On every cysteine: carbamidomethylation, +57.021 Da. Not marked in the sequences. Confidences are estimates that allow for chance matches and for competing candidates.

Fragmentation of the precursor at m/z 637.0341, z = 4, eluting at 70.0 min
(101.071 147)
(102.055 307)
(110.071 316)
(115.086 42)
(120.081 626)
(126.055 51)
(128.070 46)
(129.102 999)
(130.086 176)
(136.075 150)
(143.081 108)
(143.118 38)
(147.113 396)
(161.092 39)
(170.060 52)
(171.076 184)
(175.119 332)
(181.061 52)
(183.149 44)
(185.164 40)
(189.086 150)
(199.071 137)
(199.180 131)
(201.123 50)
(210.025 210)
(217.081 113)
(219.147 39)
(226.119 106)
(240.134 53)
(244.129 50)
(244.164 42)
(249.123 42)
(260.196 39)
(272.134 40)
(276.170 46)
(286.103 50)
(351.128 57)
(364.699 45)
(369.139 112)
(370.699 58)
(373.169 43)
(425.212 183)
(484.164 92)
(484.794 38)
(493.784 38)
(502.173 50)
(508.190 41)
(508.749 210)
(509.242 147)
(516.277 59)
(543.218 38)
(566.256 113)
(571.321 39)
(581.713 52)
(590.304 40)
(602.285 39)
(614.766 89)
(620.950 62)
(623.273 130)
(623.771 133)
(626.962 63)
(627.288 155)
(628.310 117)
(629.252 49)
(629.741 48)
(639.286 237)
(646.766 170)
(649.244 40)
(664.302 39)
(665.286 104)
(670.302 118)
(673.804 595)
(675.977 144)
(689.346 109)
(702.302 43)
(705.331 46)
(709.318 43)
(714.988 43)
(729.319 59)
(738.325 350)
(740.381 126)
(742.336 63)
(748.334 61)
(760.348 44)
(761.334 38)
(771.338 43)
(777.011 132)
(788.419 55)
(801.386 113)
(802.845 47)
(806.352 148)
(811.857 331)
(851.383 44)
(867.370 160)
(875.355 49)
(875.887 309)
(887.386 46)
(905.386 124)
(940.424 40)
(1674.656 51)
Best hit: ESSTDFKQFETNDQCRPYHR
ID confidence: very strong, 99%
Mods: only the fixed ones; Formula: C107H157N33O38S; Precursor error: -0.6 ppm; Bonds covered: 12 of 19; Species: Homo sapiens; Measured neutral mass: 2544.107 Da; Residues whose order the peaks leave open: E1-S2, S3-D5, Q14-C15, R16-H19
Identified fragments:
* 101.071 = imm(Q)
* 102.055 = a1
* 110.071 = imm(H)
* 120.081 = imm(F)
* 136.075 = imm(Y)
* 175.119 = y1
* 189.086 = a2
* 199.071 = b2-H2O
* 217.081 = b2
* 276.170 = FK internal
* 286.103 = b3-H2O
* 364.699 = y5^2
* 502.173 = b5-H2O
* 508.749 = y7^2
* 566.256 = y8^2
* 614.766 = y9-NH3^2
* 623.273 = y9^2
* 623.771 = y9^2 iso1
* 626.962 = y14^3
* 649.244 = b6-H2O
* 665.286 = y10-NH3^2
* 673.804 = y10^2
* 675.977 = y15^3
* 729.319 = y11-H2O^2
* 738.325 = y11^2
* 777.011 = y18^3
* 802.845 = y12-H2O^2
* 811.857 = y12^2
* 867.370 = y13-NH3^2
* 875.887 = y13^2
* 905.386 = b8-H2O

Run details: The sample originates from Homo sapiens. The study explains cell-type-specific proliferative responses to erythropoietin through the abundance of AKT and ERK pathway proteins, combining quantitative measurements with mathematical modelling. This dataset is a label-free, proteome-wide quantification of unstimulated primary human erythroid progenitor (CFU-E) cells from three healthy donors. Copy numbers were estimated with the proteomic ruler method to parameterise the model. Recorded for this sample: strain: primary erythroid progenitor (CFU-E) cells; material: whole cell lysate; clinical group: healthy donor; treatment: unstimulated, growth factor deprived; method: label-free LC-MS/MS, Q Exactive. Peptides were produced with trypsin as the protease. Fragmentation mode: HCD.